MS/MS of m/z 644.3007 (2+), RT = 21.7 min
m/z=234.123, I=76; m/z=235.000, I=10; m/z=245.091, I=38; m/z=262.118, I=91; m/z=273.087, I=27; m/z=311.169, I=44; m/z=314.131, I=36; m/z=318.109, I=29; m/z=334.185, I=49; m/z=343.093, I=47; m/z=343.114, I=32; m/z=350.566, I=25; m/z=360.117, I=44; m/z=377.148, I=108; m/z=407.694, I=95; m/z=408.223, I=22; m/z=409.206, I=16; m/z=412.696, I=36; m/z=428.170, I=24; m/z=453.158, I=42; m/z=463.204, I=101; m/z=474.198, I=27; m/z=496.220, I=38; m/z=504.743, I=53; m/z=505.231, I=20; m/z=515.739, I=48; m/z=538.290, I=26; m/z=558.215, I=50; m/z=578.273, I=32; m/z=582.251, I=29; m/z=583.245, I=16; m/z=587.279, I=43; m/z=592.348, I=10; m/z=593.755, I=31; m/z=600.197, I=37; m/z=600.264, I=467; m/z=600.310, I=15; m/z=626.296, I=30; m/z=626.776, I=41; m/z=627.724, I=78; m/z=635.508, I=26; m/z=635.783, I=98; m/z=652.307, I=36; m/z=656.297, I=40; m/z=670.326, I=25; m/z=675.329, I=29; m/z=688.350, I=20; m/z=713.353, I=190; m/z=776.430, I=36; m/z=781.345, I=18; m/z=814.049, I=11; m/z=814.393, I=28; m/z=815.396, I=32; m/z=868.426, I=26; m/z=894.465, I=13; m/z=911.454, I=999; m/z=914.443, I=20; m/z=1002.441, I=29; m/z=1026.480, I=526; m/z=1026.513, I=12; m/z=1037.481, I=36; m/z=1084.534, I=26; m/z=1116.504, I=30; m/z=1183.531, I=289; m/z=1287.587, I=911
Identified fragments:
234.12 → a(2)
245.09 → b(2)-NH3
262.12 → b(2)
360.12 → b(3)-NH3
377.15 → b(3)
463.20 → y(3)
474.20 → b(4)
504.74 → y(8)-H2O++
505.23 → y(8)-NH3++
558.22 → b(5)-NH3
578.27 → y(9)-H2O++
583.25 → y(4)-NH3
587.28 → y(9)++
600.26 → y(4)
635.78 → precursor-NH3++
670.33 → b(6)-H2O
713.35 → y(5)
814.39 → y(6)
911.45 → y(7)
1026.48 → y(8)
1287.59 → precursor
Candidate sequences:
1. NFDPTIHC(cam)QR (99%)
Matched intensity: 71%
Bond coverage: 7 of 9
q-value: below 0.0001
Species: Flavobacterium johnsoniae
Neutral mass: 1286.587 Da
Residues the ladder does not order: C8-R10

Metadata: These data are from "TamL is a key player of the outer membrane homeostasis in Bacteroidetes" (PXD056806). The sample was obtained from Flavobacterium johnsoniae. Experimental condition: medium: CYE medium. Protease used: trypsin. MS instrument: timsTOF Pro.